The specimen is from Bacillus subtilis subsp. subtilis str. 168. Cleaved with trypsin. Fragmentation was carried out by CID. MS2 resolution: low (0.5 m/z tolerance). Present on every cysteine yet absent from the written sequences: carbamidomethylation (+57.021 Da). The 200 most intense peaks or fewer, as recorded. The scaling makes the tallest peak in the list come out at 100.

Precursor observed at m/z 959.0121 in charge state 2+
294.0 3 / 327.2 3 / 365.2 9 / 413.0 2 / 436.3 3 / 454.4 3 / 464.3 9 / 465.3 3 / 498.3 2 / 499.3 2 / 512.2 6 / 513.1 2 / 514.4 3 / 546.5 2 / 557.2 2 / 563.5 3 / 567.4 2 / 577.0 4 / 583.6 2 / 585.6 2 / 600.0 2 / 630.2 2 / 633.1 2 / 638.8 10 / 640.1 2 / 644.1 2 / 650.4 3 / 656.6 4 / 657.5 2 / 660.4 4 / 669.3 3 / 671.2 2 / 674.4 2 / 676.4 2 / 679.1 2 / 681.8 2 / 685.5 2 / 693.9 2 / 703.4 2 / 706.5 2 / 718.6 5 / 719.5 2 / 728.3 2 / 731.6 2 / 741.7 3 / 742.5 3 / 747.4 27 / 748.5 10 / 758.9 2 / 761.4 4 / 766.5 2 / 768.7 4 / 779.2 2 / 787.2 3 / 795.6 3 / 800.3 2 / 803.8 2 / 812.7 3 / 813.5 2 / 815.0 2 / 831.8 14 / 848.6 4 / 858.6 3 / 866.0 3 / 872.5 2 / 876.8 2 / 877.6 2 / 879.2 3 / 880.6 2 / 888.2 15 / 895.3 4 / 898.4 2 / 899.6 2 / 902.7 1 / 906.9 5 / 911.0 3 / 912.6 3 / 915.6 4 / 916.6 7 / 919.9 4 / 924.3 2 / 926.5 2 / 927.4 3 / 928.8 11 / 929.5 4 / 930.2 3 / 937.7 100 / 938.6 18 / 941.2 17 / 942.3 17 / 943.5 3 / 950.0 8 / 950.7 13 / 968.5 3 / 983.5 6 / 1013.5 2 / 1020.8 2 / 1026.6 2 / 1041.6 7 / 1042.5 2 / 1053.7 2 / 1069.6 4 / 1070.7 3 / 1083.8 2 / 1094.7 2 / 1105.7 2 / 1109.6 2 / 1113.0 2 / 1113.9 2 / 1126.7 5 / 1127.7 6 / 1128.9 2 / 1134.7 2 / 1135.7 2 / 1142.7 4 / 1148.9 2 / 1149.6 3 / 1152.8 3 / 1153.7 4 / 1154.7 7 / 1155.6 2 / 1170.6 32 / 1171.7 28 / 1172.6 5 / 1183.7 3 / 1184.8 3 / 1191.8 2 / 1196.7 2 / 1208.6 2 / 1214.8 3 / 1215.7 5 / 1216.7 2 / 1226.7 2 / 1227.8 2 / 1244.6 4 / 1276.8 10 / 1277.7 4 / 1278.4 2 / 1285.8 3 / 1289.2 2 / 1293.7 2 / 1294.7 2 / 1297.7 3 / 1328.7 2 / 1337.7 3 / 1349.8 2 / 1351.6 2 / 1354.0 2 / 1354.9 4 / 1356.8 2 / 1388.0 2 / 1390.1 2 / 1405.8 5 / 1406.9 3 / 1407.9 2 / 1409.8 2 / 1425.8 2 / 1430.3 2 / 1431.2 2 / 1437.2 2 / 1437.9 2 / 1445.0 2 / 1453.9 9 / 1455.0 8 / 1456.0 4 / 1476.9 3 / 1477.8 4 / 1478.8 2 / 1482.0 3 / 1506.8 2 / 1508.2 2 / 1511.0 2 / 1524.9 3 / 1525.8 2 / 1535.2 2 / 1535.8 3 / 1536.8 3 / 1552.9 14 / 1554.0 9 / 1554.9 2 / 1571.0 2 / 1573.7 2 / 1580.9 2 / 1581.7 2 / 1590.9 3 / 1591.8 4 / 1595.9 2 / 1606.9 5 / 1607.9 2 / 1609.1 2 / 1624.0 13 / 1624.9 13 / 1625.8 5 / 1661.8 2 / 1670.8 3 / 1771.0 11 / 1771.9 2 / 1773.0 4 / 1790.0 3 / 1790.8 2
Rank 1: [+43.0058]-VIANAEGNRTTPSVVAFK - fairly confident
Mods: carbamylation on the N-terminus
Error: -1.0 ppm
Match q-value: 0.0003
Protein's organism: Bacillus subtilis
Order not shown by the fragments: G7-R9
Identified fragments: 365.2: y3, 464.3: y4, 563.5: y5, 650.4: y6, 747.4: y7, 848.6: y8, 1276.8: y12, 638.8: y12++, 1405.8: y13, 1476.9: y14, 1590.9: y15, 831.8: y16++, 888.2: y17++, 327.2: b3, 512.2: b5, 968.5: b9, 1069.6: b10, 1170.6: b11, 1354.9: b13, 1453.9: b14, 1552.9: b15, 1624.0: b16, 1771.0: b17, 795.6: b8-NH3, 1153.7: b11-NH3, 1337.7: b13-NH3, 1535.8: b15-NH3, 1606.9: b16-NH3, 950.0: precursor-H2O++, 465.3: y4 13C, 513.1: b5 13C, 748.5: y7 13C, 1070.7: b10 13C, 1171.7: b11 13C, 1277.7: y12 13C, 1406.9: y13 13C, 1455.0: b14 13C, 1554.0: b15 13C, 1607.9: b16-NH3 13C, 1624.9: b16 13C, 1771.9: b17 13C